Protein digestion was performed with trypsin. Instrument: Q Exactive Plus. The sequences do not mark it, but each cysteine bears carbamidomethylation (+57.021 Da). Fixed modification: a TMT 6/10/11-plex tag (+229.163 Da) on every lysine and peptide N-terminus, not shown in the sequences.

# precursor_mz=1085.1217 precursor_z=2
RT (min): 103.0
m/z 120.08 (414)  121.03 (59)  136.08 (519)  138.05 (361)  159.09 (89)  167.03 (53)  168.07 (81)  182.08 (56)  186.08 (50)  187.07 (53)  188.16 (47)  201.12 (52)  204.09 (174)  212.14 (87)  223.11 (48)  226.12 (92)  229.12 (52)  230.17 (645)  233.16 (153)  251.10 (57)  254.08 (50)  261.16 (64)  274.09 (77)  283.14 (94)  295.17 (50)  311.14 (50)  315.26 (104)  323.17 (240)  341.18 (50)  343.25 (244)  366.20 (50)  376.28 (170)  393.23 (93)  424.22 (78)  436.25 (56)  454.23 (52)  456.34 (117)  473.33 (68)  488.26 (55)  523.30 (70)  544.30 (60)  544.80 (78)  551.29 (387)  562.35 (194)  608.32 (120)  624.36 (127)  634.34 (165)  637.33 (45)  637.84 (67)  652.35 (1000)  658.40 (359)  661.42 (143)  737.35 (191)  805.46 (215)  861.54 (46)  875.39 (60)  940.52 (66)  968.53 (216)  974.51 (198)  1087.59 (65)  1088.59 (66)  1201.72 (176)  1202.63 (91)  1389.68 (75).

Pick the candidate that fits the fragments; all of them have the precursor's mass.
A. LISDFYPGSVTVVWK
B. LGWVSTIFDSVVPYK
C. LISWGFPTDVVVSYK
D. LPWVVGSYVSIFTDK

Which one? A, LISDFYPGSVTVVWK.

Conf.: 99%
Assignments: 376.28 = y1, 562.35 = y2, 661.42 = y3, 861.54 = y5, 1201.72 = y9, 343.25 = b1, 456.34 = b2, 658.40 = b4, 805.46 = b5, 968.53 = b6, 315.26 = a1, 341.18 = PGSV internal, 120.08 = imm F, 136.08 = imm Y, 159.09 = imm W, 230.17 = whole tag